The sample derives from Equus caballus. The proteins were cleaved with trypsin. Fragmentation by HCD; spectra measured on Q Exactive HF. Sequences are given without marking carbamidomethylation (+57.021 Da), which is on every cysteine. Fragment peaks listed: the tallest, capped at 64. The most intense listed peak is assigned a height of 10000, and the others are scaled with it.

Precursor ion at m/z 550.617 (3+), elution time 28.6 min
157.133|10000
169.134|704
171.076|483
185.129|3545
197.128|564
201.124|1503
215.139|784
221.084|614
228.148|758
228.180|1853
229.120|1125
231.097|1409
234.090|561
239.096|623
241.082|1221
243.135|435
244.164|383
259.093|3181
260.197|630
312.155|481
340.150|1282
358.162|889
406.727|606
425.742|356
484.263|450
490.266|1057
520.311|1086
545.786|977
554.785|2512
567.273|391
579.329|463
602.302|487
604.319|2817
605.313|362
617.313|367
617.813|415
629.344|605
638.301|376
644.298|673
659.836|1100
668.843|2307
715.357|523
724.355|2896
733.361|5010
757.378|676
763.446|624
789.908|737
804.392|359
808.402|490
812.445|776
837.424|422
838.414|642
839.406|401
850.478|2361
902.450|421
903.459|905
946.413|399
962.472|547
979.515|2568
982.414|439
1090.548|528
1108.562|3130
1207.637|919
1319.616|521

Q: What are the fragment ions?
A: a2 = 157.13; b2 = 185.13; EV-CO internal = 201.12; LE-CO internal = 215.14; EV internal = 229.12; EE-CO internal = 231.10; EE-H2O internal = 241.08; LE internal = 243.14; EE internal = 259.09; y2 = 260.20; EEV-H2O internal = 340.15; EEV internal = 358.16; y7^2+ = 425.74; y8^2+ = 490.27; y4 = 520.31; y9-H2O^2+ = 545.79; y9^2+ = 554.79; y10^2+ = 604.32; y11-H2O^2+ = 659.84; y11^2+ = 668.84; y12-H2O^2+ = 724.36; y12^2+ = 733.36; y6 = 763.45; y13^2+ = 789.91; y7 = 850.48; y8 = 979.52; y9-H2O = 1090.55; y9 = 1108.56; y10 = 1207.64

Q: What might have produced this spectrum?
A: ALEEVEESSRPYLK
Match probability: 0.99
Lower-ranked matches: none

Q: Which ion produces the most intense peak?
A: At m/z 157.133: a2, corresponding to the first 2 residues (AL), charge 1+, minus CO.

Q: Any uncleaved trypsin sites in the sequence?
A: Zero.

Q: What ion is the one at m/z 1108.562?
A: The signal at m/z 1108.562 corresponds to y9, namely the last 9 residues (EESSRPYLK), charge 1+.

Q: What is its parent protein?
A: Prominin 2 (PROM2, F6U065), residues 479 to 492.